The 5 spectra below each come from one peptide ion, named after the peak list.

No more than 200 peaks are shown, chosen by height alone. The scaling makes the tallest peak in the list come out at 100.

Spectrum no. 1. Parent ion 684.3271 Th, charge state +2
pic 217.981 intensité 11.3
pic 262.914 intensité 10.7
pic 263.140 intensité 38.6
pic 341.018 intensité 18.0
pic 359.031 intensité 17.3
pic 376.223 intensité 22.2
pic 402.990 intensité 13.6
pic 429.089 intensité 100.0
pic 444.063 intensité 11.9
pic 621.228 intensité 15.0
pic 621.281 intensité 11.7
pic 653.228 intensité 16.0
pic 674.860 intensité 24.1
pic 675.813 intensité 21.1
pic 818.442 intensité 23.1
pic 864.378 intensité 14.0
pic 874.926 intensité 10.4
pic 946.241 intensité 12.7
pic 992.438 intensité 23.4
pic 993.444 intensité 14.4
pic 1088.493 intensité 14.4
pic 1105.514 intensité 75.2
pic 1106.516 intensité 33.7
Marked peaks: 263.14 y2 +PF, 376.22 y3 +L, 818.44 y7, 864.38 b8, 992.44 b9 +Q, 1105.51 b10 +L, 1088.49 b10-17, 675.81 precursor-17^2, 993.44 b9 iso1, 1106.52 b10 iso1
Candidate: ADDTFSNIQLPF
Confidence: 0.90
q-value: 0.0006; Observed mass: 1366.640 Da; Order not shown by the fragments: A1-F5, S6-I8, P11-F12

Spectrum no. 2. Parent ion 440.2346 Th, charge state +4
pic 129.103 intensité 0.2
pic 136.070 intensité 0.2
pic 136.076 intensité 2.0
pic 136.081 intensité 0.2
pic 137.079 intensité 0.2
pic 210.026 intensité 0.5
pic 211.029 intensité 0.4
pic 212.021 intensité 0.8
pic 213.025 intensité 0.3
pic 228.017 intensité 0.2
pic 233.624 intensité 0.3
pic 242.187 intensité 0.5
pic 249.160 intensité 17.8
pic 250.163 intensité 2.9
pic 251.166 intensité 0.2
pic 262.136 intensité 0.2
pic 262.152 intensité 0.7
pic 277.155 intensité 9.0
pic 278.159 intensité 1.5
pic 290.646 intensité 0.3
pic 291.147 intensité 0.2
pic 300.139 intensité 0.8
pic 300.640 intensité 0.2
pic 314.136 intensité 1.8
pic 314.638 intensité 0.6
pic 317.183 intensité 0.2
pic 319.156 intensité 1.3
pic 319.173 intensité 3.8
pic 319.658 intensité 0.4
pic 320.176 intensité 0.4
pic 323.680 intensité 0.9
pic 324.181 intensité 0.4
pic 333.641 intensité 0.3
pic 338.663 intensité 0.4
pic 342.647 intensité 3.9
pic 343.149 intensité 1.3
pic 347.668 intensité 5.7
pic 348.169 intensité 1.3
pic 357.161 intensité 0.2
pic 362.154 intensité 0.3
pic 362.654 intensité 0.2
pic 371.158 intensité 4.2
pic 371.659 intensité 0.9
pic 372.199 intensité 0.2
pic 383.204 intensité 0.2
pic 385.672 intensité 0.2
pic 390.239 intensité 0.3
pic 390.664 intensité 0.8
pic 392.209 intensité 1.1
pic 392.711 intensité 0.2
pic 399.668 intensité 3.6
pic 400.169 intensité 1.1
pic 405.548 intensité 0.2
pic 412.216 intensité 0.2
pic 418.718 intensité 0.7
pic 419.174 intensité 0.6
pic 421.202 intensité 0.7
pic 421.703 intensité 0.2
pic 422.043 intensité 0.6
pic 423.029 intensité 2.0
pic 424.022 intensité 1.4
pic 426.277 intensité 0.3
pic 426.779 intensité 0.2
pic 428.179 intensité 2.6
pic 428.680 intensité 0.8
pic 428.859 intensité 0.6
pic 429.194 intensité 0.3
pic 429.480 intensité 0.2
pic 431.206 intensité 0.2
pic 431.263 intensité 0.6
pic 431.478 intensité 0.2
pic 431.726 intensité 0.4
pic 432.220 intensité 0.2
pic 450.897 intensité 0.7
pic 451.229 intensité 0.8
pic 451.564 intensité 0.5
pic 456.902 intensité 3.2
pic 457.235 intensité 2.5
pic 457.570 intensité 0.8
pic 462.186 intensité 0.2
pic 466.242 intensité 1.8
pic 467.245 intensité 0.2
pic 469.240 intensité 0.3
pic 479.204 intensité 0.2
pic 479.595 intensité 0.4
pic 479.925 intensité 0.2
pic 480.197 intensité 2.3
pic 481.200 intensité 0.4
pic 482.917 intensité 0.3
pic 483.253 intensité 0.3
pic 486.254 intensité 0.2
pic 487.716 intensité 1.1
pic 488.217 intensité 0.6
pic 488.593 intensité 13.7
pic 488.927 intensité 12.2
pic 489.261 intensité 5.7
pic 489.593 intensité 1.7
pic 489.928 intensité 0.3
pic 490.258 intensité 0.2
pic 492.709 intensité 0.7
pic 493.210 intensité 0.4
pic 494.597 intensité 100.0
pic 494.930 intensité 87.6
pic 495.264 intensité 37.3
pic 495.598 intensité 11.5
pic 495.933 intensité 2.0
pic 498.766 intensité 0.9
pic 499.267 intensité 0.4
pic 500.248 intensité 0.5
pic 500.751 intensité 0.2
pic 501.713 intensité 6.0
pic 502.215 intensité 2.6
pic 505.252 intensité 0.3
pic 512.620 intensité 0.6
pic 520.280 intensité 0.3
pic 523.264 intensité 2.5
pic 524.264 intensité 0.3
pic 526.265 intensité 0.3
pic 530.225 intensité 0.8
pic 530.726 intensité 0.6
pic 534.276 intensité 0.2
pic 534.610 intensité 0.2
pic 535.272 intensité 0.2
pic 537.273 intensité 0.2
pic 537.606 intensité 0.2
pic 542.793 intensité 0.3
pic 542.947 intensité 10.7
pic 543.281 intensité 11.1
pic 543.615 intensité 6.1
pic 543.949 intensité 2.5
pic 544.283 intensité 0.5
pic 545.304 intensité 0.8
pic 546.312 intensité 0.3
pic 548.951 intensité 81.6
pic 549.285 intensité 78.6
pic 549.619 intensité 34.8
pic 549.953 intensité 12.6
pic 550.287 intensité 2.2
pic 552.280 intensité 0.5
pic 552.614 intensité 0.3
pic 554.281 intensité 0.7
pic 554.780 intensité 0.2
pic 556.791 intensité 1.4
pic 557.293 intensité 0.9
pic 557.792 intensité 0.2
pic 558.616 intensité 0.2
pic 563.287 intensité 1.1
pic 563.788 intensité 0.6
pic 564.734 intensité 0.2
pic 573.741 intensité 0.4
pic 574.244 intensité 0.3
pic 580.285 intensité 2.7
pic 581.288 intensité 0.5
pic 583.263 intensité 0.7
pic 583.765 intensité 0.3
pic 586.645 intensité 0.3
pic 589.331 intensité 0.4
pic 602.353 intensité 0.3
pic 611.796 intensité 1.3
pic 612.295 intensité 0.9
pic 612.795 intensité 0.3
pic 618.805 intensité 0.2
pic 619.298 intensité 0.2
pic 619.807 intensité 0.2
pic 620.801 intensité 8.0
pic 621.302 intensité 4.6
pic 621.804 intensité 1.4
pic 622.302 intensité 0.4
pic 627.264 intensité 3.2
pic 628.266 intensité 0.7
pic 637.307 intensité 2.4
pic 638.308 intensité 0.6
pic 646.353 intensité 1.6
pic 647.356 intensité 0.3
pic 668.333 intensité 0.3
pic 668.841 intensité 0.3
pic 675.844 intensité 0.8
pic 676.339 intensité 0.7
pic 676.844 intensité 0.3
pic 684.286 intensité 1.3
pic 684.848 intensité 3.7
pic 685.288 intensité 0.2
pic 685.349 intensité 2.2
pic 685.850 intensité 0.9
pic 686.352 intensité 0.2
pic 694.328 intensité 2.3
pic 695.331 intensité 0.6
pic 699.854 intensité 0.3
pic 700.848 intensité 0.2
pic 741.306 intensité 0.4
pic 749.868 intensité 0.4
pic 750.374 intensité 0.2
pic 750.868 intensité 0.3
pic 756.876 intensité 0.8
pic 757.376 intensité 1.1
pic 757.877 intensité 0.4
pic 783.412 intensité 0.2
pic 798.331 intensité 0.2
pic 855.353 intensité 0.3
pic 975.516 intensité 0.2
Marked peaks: 431.26 y4, 545.30 y5 +N, 646.35 y6 +T, 323.68 y6^2, 783.41 y7 +H, 392.21 y7^2, 498.77 y9^2 +NV, 563.29 y10^2 +E, 620.80 y11^2 +D, 684.85 y12^2 +K, 456.90 y12^3, 494.60 y13^3 +I, 548.95 y14^3 +Y, 277.16 b2 +IY, 390.24 b3 +I, 317.18 b5^2 +KD, 975.52 b8 +ENV, 556.79 b9^2 +H, 699.85 b12^2 +TNA, 756.88 b13^2 +N, 129.10 y1-18, 383.20 y7-18^2, 554.28 y10-18^2, 611.80 y11-18^2, 675.84 y12-18^2, 249.16 a2, 586.65 precursor^3, 242.19 internal-IK, 486.25 internal-IKDE, 520.28 internal-YIKD, 136.08 Imm-Y, 137.08 Imm-Y iso1, 250.16 a2 iso1, 251.17 a2 iso2, 278.16 b2 iso1, 324.18 y6^2 iso1, 392.71 y7^2 iso1, 457.24 y12^3 iso1, 457.57 y12^3 iso2, 494.93 y13^3 iso1, 495.26 y13^3 iso2, 495.60 y13^3 iso3, 499.27 y9^2 iso1, 546.31 y5 iso1, 549.29 y14^3 iso1, 549.62 y14^3 iso2, 549.95 y14^3 iso3, 554.78 y10-18^2 iso1, 557.29 b9^2 iso1, 557.79 b9^2 iso2, 563.79 y10^2 iso1, 612.30 y11-18^2 iso1, 612.80 y11-18^2 iso2, 621.30 y11^2 iso1, 621.80 y11^2 iso2, 622.30 y11^2 iso3, 647.36 y6 iso1, 676.34 y12-18^2 iso1, 676.84 y12-18^2 iso2, 685.35 y12^2 iso1, 685.85 y12^2 iso2, 686.35 y12^2 iso3, 757.38 b13^2 iso1, 757.88 b13^2 iso2
Candidate: IYIKDENVHTNANVK
Confidence: 0.99
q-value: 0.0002; Observed mass: 1756.909 Da; Order not shown by the fragments: N7-V8, V14-K15

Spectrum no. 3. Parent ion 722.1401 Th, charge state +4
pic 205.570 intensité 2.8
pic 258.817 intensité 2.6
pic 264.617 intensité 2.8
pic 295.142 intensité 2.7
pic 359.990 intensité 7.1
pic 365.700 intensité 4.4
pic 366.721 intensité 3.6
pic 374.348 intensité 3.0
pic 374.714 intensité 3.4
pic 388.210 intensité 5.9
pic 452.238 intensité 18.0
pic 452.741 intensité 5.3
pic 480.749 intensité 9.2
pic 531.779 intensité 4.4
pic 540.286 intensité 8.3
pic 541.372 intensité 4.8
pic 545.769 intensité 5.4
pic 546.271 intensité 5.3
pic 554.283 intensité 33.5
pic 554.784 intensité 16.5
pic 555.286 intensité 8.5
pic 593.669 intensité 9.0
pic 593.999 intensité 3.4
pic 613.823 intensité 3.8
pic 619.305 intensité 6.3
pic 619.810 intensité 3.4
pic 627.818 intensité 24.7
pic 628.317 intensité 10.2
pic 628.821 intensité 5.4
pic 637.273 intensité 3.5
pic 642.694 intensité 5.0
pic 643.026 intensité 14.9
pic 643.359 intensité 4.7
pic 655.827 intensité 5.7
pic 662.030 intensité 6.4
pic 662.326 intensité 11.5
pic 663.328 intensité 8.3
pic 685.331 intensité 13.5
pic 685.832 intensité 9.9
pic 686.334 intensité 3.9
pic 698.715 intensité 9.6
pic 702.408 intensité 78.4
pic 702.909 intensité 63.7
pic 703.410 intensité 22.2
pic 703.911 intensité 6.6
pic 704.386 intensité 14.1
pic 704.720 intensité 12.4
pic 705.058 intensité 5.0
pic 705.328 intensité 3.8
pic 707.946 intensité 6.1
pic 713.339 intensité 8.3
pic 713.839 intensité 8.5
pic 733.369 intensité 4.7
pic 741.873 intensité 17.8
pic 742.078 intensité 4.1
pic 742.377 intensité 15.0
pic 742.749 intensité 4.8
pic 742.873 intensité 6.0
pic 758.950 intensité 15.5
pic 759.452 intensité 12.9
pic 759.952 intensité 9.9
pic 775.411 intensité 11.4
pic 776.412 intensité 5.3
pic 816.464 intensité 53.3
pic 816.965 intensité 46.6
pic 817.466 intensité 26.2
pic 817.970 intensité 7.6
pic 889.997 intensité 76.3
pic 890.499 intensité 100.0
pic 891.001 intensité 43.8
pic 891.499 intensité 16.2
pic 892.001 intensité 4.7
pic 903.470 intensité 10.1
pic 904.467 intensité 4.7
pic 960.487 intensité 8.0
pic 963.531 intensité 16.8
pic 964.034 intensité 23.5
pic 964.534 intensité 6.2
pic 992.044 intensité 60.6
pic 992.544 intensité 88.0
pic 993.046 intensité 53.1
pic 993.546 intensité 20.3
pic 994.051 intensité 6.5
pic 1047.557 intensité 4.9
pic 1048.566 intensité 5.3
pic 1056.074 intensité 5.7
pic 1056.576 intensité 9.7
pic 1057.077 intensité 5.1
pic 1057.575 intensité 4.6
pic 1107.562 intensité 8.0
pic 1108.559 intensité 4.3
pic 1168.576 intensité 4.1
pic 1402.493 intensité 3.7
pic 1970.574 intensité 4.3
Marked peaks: 541.37 y5, 702.41 y13^2, 758.95 y14^2 +I, 816.46 y15^2 +D, 890.00 y16^2 +F, 593.67 y16^3, 963.53 y17^2 +F, 642.69 y17^3, 992.04 y18^2 +G, 1056.07 y19^2 +Q, 704.39 y19^3, 742.08 y20^3 +I, 662.33 b6, 775.41 b7 +I, 388.21 b7^2, 903.47 b8 +Q, 452.24 b8^2, 960.49 b9 +G, 480.75 b9^2, 1107.56 b10 +F, 554.28 b10^2, 627.82 b11^2 +F, 685.33 b12^2 +D, 741.87 b13^2 +I, 1047.56 y19-17^2, 545.77 b10-17^2, 619.31 b11-17^2, 295.14 internal-FF, 452.74 b8^2 iso1, 546.27 b10-17^2 iso1, 554.78 b10^2 iso1, 555.29 b10^2 iso2, 594.00 y16^3 iso1, 619.81 b11-17^2 iso1, 628.32 b11^2 iso1, 628.82 b11^2 iso2, 663.33 b6 iso1, 685.83 b12^2 iso1, 686.33 b12^2 iso2, 702.91 y13^2 iso1, 703.41 y13^2 iso2, 703.91 y13^2 iso3, 704.72 y19^3 iso1, 705.06 y19^3 iso2, 742.38 b13^2 iso1, 742.87 b13^2 iso2, 759.45 y14^2 iso1, 759.95 y14^2 iso2, 776.41 b7 iso1, 816.97 y15^2 iso1, 817.47 y15^2 iso2, 817.97 y15^2 iso3, 890.50 y16^2 iso1, 891.00 y16^2 iso2, 891.50 y16^2 iso3, 904.47 b8 iso1, 964.03 y17^2 iso1, 964.53 y17^2 iso2, 992.54 y18^2 iso1, 993.05 y18^2 iso2, 993.55 y18^2 iso3, 1056.58 y19^2 iso1, 1057.08 y19^2 iso2, 1057.58 y19^2 iso3, 1108.56 b10 iso1
Candidate: DLHAPQIQGFFDIPIDHLMGVPILAK
Confidence: 0.90
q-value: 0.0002; Observed mass: 2884.531 Da; Order not shown by the fragments: D1-Q6, P14-V21, P22-K26

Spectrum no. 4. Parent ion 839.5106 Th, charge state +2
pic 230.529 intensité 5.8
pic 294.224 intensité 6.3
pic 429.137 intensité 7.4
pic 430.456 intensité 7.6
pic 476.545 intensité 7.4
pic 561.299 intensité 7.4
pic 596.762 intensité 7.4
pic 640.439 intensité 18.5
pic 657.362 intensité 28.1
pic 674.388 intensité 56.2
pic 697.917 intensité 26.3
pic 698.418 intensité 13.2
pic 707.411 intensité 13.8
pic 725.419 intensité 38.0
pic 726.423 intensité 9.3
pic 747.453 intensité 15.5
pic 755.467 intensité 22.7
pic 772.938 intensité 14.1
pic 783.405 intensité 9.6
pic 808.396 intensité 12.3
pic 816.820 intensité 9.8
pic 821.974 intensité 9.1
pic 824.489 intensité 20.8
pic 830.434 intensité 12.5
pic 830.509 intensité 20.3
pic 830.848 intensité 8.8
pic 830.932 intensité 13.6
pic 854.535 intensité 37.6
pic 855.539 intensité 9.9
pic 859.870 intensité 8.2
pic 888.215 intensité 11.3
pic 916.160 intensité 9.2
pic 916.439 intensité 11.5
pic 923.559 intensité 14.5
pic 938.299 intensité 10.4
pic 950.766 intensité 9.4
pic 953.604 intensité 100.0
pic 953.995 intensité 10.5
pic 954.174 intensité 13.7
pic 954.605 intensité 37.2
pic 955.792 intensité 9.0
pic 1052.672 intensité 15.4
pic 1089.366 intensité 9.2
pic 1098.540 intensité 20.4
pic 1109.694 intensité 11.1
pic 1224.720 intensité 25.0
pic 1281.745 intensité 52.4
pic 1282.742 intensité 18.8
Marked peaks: 640.44 y6, 755.47 y7 +D, 854.54 y8 +V, 953.60 y9 +V, 1052.67 y10 +V, 1109.69 y11 +G, 1224.72 y12 +N[+0.9840], 1281.75 y13 +G, 697.92 y14^2 +I, 747.45 y15^2 +V, 725.42 b8, 824.49 b9 +V, 923.56 b10 +V, 707.41 b8-18, 830.51 precursor-18^2, 698.42 y14^2 iso1, 726.42 b8 iso1, 855.54 y8 iso1, 954.61 y9 iso1, 1282.74 y13 iso1
Candidate: LAVIGN[+0.9840]GVVVDPVALLK
Confidence: 0.99
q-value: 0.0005; Observed mass: 1677.007 Da; Order not shown by the fragments: L1-A2, P12-K17

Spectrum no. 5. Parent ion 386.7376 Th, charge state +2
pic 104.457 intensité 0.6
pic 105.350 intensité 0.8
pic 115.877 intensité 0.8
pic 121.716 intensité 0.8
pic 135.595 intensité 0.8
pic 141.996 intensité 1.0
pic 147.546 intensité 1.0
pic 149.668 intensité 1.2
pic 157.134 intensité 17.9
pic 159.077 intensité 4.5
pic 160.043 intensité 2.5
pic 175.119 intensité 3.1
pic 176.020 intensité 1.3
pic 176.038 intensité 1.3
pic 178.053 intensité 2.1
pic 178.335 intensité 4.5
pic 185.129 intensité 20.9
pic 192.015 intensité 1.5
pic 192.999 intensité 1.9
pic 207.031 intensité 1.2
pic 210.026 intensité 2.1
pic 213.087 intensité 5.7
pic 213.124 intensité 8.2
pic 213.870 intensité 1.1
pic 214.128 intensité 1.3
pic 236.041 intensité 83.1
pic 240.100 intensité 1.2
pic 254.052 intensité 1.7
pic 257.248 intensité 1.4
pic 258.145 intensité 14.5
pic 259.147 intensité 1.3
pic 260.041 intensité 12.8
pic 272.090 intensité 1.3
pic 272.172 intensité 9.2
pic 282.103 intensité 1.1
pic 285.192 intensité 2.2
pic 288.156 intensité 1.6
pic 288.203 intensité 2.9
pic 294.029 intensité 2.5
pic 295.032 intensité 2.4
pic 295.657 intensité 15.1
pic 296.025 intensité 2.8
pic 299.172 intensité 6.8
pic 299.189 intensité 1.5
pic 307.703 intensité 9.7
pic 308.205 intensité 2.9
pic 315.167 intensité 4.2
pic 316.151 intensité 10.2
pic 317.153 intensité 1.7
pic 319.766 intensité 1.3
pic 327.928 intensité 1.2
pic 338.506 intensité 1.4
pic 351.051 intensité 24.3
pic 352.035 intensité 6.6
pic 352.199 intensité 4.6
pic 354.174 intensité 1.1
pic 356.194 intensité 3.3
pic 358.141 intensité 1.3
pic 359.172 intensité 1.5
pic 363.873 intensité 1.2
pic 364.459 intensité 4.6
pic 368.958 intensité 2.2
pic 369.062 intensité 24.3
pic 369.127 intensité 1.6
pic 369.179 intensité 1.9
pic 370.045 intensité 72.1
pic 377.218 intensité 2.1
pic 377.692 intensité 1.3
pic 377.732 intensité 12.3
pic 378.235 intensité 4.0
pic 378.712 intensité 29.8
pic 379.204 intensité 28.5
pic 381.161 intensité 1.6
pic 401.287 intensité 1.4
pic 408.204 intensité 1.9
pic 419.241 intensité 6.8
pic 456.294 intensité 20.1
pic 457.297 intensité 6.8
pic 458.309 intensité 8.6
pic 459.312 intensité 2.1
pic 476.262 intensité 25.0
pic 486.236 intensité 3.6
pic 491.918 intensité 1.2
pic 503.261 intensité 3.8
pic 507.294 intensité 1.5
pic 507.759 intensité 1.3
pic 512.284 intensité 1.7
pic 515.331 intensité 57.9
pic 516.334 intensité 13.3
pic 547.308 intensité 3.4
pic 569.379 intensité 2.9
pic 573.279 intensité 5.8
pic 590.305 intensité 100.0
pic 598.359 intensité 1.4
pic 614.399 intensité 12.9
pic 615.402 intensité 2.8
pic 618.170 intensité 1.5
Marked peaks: 175.12 y1 +R, 288.20 y2 +I, 401.29 y3 +I, 458.31 y4 +G, 515.33 y5 +G, 614.40 y6 +V, 307.70 y6^2, 159.08 b2 +TG, 258.15 b3 +V, 315.17 b4 +G, 598.36 b7 +GII, 299.19 y6-17^2, 354.17 b5-18, 377.73 precursor-18^2, 259.15 b3 iso1, 308.21 y6^2 iso1, 378.24 precursor-18^2 iso1, 459.31 y4 iso1, 516.33 y5 iso1, 615.40 y6 iso1
Candidate: TGVGGIIR
Confidence: 0.99
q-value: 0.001; Observed mass: 771.461 Da; Order not shown by the fragments: T1-G2

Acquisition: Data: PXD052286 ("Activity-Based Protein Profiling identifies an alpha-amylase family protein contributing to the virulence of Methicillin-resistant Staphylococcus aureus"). The analysed material came from Staphylococcus aureus. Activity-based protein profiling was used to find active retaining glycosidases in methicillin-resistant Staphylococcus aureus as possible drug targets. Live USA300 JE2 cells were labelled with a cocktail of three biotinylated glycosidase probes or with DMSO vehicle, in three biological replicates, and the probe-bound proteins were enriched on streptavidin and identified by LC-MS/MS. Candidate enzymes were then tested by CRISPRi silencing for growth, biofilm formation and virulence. Sample conditions: strain: USA300 JE2; material: cells; medium: tryptic soy agar with 100 mM MgCl2; time: 24 h growth; extract: streptavidin enrichment of probe-labelled proteins. Digestion was done with trypsin. Instrument: LTQ Orbitrap; fragmentation: CID.